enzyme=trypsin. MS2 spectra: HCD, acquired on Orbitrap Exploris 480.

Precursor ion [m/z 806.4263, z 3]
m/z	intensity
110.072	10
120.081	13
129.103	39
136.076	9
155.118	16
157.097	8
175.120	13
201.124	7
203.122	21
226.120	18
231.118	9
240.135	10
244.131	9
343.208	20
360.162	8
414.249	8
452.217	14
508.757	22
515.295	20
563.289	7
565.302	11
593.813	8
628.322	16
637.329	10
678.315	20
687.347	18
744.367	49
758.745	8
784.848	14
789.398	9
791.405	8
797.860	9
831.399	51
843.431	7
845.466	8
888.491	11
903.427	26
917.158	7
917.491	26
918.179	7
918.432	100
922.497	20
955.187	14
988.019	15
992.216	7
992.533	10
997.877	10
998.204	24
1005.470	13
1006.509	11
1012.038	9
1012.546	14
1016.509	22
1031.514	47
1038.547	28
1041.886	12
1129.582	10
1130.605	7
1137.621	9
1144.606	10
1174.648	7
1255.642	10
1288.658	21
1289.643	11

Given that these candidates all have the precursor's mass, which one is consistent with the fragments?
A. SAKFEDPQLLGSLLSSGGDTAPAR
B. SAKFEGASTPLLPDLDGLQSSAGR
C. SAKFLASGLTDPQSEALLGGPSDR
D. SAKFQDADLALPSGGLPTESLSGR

Answer: A

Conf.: 0.90
Matched peaks: 175.120 y1, 343.208 y3, 414.249 y4, 515.295 y5, 687.347 y7, 744.367 y8, 831.399 y9, 918.432 y10, 1031.514 y11, 1144.606 y12, 1288.658 y14, 563.289 b5, 678.315 b6, 903.427 b8, 452.217 b8^2, 1016.509 b9, 508.757 b9^2, 1129.582 b10, 565.302 b10^2, 593.813 b11^2, 637.329 b12^2, 1255.642 b12-18, 628.322 b12-18^2, 201.124 int. SL, 226.120 int. PQ, 240.135 int. APA, 120.081 immonium F